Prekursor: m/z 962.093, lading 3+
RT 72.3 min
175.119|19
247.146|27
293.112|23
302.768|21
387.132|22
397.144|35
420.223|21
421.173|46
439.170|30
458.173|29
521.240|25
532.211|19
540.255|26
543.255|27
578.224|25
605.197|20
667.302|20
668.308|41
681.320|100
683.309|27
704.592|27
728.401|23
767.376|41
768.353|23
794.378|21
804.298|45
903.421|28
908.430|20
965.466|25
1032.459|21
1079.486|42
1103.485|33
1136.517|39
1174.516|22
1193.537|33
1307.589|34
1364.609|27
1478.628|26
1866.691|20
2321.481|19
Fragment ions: y1 (175.119) | b6-H2O (397.144) | y4 (420.223) | y13²⁺ (540.255) | PM(+15.99)GGIA internal (543.255) | b7 (578.224) | y7 (681.320) | y21²⁺ (768.353) | b9-H2O (804.298) | y10 (908.430) | y11 (965.466) | y13 (1079.486) | y14 (1136.517) | y15 (1193.537) | y17 (1307.589) | y18 (1364.609)
Proposed peptide: EGGGGGYPM(+15.99)GGIASAAGGGGGGGGGGGGGISSSGSTR
Certainty: probable, 90%
Formula: C112H178N40O48S
Calculated mass: 2883.2438 Da
From protein: Uncharacterized protein (CHLRE_15g634750v5, A0A2K3CWC7)
Protein positions: 169-205
Protein's organism: Chlamydomonas reinhardtii
Precursor neutral mass: 2883.257 Da
Order taken from the database: E1-Y7, P8-A16, G28-I30, G34-T36

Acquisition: Derived from Chlamydomonas reinhardtii. The sample: material: cells; extract: N-terminal peptides enriched by strong cation exchange; mix: wild type (light label) and metacaspase mutant (heavy label). Digest: trypsin. These are HCD spectra acquired on Q Exactive HF.